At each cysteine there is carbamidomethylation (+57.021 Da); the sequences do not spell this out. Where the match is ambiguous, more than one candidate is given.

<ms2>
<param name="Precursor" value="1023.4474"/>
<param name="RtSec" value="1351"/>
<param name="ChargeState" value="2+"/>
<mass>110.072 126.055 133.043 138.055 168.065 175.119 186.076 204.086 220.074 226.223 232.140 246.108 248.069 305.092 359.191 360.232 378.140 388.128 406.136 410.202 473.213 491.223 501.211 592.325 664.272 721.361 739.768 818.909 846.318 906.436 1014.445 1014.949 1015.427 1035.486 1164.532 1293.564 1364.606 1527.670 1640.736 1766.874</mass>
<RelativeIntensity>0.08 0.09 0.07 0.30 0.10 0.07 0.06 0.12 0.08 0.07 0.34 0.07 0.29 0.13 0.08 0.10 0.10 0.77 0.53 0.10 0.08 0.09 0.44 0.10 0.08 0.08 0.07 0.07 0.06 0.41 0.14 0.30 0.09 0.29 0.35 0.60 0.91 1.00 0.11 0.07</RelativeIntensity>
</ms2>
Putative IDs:
#1 CSGTIYAEEEGQETMKGR (confidence 0.99)
PTMs: only the fixed ones
Molecular formula: C82H132N24O33S2
Calculated mass: 2044.8830 Da
Matched intensity: 84%
Backbone bonds with an ion: 14 of 17
From protein: CMRF35-like molecule 9 (CD300LG, Q6UXG3)
Species: Homo sapiens
Precursor neutral mass: 2044.880 Da
Interpreted peaks:
133.043,a1
175.119,y1
220.074,a2
232.140,y2
246.108,int(SGT)
248.069,b2
305.092,b3
359.191,int(SGTI)
360.232,y3
378.140,a4
388.128,b4-H2O
406.136,b4
501.211,b5-H2O
592.325,y5
664.272,b6-H2O
721.361,y6
906.436,y8
1014.445,precursor-H2O²⁺
1014.949,precursor-NH3²⁺
1035.486,y9
1164.532,y10
1293.564,y11
1364.606,y12
1527.670,y13
1640.736,y14

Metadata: The sample was taken from Homo sapiens. The fragmentation method was HCD.